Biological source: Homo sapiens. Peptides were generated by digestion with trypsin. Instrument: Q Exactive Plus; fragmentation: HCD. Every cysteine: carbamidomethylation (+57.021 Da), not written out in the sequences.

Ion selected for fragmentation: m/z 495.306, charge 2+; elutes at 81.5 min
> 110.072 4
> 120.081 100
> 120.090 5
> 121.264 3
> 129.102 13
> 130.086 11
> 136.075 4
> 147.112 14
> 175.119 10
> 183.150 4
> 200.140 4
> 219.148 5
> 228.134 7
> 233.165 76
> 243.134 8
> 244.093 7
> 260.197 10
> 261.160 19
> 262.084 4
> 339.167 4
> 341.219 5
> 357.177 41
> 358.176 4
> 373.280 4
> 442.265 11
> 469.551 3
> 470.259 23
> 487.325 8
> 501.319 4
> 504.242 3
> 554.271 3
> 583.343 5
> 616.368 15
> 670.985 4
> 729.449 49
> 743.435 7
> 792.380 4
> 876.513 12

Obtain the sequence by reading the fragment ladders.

Precursor at m/z 495.306 and 2+, hence neutral mass 988.597 Da.

We read the y series from the C-terminus, starting from water plus a proton (19.018):
y1 147.112: +128.094 = K
y2 260.197: +113.085 = L/I
y3 373.280: +113.083 = L/I
y4 487.325: +114.045 = N
y5 616.368: +129.043 = E
y6 729.449: +113.081 = L/I
y7 876.513: +147.064 = F
Remainder from the last y ion to MH+: 113.09 = L/I

So the match is LFLENLIK, and its mass works out to 988.596 Da. These steps cannot tell L from I.

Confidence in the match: firm, 99%
Assignments:
- immonium F, 120.081
- y1-H2O, 129.102
- y1-NH3, 130.086
- y1, 147.112
- internal NL-CO, 200.140
- internal NL, 228.134
- a2, 233.165
- internal LE, 243.134
- internal EN, 244.093
- y2, 260.197
- b2, 261.160
- internal LEN-H2O, 339.167
- internal NLI, 341.219
- internal LEN, 357.177
- y3, 373.280
- internal LENL, 470.259
- y4, 487.325
- internal FLEN, 504.242
- y5, 616.368
- y6, 729.449
- y7, 876.513